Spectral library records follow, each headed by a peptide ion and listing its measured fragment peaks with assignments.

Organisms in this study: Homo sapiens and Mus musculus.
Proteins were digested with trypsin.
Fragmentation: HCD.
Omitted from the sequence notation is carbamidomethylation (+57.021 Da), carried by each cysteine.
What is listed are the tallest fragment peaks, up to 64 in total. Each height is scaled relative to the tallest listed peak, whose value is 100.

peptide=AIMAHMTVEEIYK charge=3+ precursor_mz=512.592
102.055 : 4% Imm-E, 104.053 : 10% Imm-M, 110.072 : 61% Imm-H, 120.081 : 58%,
129.103 : 29% y1-H2O, 130.087 : 21% y1-NH3, 136.076 : 31% Imm-Y, 138.067 : 3%,
147.113 : 28% y1, 157.134 : 100% a2, 157.147 : 2%, 159.091 : 3%,
166.087 : 6%, 169.134 : 2%, 173.128 : 4% int TV-CO, 175.119 : 3%,
181.109 : 4% int AH-CO, 185.129 : 13% b2, 185.165 : 8%, 192.077 : 2%,
193.109 : 10%, 201.124 : 7% int TV, 209.104 : 14% int AH, 213.159 : 3%,
217.137 : 3%, 250.640 : 4%, 259.092 : 7% int EE, 269.106 : 13% int HM,
284.008 : 2%, 288.135 : 3%, 292.165 : 2% y2-H2O, 310.176 : 22% y2,
312.154 : 3%, 322.133 : 8%, 340.144 : 40% int MAH, 358.158 : 3% int VEE,
423.261 : 7% y3, 428.251 : 2%, 441.195 : 2% int AHMT, 459.207 : 7% int TVEE,
471.182 : 4% int MAHM, 528.271 : 4%, 535.292 : 3%, 541.312 : 3%,
566.273 : 4% y9-H2O^2, 572.228 : 4%, 575.285 : 12% y9^2, 576.278 : 2%,
590.249 : 8%, 605.328 : 7%, 611.299 : 2%, 676.329 : 6% y11^2,
681.344 : 3% y5, 682.342 : 6%, 700.400 : 3%, 727.305 : 3%,
813.395 : 14%, 840.388 : 3%, 881.460 : 20% y7, 911.404 : 2%,
929.395 : 12%, 930.385 : 3%, 1012.501 : 17% y8, 1042.464 : 3%
Probability: 0.99

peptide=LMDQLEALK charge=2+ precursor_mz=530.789
101.071 : 29% Imm-Q, 104.053 : 12% Imm-M, 110.072 : 6%, 120.081 : 30%,
124.112 : 6%, 129.102 : 13% y1-H2O, 130.087 : 13% y1-NH3, 136.076 : 12%,
143.082 : 3%, 147.113 : 20% y1, 169.134 : 100%, 171.076 : 12%,
175.119 : 4%, 185.165 : 4%, 186.088 : 3%, 188.103 : 3%,
197.129 : 4%, 198.088 : 9%, 199.181 : 5%, 201.123 : 3%,
204.134 : 3%, 216.098 : 5%, 217.137 : 62% a2, 227.176 : 5%,
233.165 : 3%, 235.107 : 4%, 242.150 : 6%, 243.134 : 5%,
244.093 : 16%, 245.132 : 8% b2, 249.160 : 6%, 260.197 : 8% y2,
288.134 : 3%, 314.171 : 11% int LEA, 331.234 : 17% y3, 345.155 : 5%,
354.167 : 3%, 357.178 : 8% int DQL, 360.158 : 4% b3, 375.133 : 5% int MDQ,
425.202 : 3%, 437.241 : 6%, 455.253 : 6%, 460.278 : 11% y4,
486.219 : 9% int DQLE, 486.292 : 6%, 514.297 : 4%, 522.776 : 4%,
540.231 : 3%, 557.258 : 10%, 565.330 : 3%, 573.365 : 10% y5,
583.346 : 37%, 601.323 : 3%, 640.369 : 5%, 657.864 : 5%,
684.398 : 5% y6-NH3, 688.299 : 3%, 697.426 : 3%, 701.419 : 8% y6,
718.385 : 4%, 799.419 : 3% y7-NH3, 816.446 : 45% y7, 947.485 : 19% y8
Probability: 0.99